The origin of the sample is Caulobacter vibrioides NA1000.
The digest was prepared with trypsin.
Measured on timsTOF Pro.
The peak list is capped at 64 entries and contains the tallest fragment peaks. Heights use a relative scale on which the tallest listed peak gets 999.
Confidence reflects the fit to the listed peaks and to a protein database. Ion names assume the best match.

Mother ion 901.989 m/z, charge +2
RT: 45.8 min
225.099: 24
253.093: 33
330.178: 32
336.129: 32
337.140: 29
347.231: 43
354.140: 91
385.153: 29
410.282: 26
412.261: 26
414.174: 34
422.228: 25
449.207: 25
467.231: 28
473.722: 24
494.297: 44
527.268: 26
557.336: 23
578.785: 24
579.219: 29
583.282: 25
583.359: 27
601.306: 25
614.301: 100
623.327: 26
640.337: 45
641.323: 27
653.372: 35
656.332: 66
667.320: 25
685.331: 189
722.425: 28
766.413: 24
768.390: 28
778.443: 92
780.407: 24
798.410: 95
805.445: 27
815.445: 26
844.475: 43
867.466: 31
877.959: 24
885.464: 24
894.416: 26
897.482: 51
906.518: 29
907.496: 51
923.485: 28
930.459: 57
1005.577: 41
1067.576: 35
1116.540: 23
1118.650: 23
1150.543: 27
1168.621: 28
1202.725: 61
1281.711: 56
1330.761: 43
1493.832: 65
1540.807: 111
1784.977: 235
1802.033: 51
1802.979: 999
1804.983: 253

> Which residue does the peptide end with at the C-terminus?
Residue: lysine (K).

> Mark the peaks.
347.231: y3 +VTK; 494.297: y4 +F; 778.443: y8; 906.518: y9 +Q; 1005.577: y10 +V; 1118.650: y11 +L; 844.475: y16^2+; 253.093: b2 +DH; 354.140: b3 +T; 467.231: b4 +L; 614.301: b5 +F; 685.331: b6 +A; 798.410: b7 +L; 897.482: b8 +V; 336.129: b3-H2O; 449.207: b4-H2O; 667.320: b6-H2O; 780.407: b7-H2O; 225.099: a2; 1802.979: precursor

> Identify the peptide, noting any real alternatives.
DHTLFALVQGAVGFVTK (confidence 99%)